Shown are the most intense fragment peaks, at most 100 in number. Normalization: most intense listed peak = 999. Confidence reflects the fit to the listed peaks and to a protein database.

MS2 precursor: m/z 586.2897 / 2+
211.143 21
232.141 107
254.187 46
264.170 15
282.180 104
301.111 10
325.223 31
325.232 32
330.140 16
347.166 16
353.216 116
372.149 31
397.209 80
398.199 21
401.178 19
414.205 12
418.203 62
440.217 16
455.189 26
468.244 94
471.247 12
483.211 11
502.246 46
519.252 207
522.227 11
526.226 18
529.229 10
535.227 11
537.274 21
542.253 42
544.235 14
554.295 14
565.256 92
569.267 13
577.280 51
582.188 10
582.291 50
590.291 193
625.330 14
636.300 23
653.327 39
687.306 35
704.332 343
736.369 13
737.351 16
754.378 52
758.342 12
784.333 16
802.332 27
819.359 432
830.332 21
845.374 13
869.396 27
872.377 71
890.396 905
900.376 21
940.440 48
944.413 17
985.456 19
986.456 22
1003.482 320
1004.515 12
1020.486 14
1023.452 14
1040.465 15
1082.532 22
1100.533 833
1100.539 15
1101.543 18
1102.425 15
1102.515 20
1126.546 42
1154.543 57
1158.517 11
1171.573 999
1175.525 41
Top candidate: APIADNATADGR
Probability correct: 99%
Chemical formula: C47H78N16O19
Monoisotopic mass: 1170.5629 Da
Precursor error: +1.6 ppm
Matched intensity: 90%
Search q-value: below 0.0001
Organism: Caulobacter vibrioides
Precursor neutral mass: 1170.565 Da
Order not shown by the fragments: G11-R12
Assignments:
211.143 → internal PI
232.141 → y2
254.187 → a3
264.170 → b3-H2O
282.180 → b3
325.223 → a4
330.140 → y3-NH3
347.166 → y3
353.216 → b4
372.149 → internal ADNA
397.209 → internal PIAD
401.178 → y4-NH3
418.203 → y4
468.244 → b5
502.246 → y10^2
519.252 → y5
542.253 → y11-NH3^2
554.295 → a6
565.256 → b6-NH3
577.280 → precursor-H2O^2
582.291 → b6
590.291 → y6
625.330 → a7
636.300 → b7-NH3
653.327 → b7
687.306 → y7-NH3
704.332 → y7
736.369 → b8-H2O
737.351 → b8-NH3
754.378 → b8
802.332 → y8-NH3
819.359 → y8
872.377 → y9-H2O
890.396 → y9
940.440 → b10
985.456 → y10-H2O
986.456 → y10-NH3
1003.482 → y10
1082.532 → y11-H2O
1100.533 → y11
1101.543 → y11 M+1
1171.573 → precursor

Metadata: Source species: Caulobacter vibrioides NA1000. Conditions of this sample: strain: NA1000; material: whole cells. Protease: trypsin. Acquired on timsTOF Pro.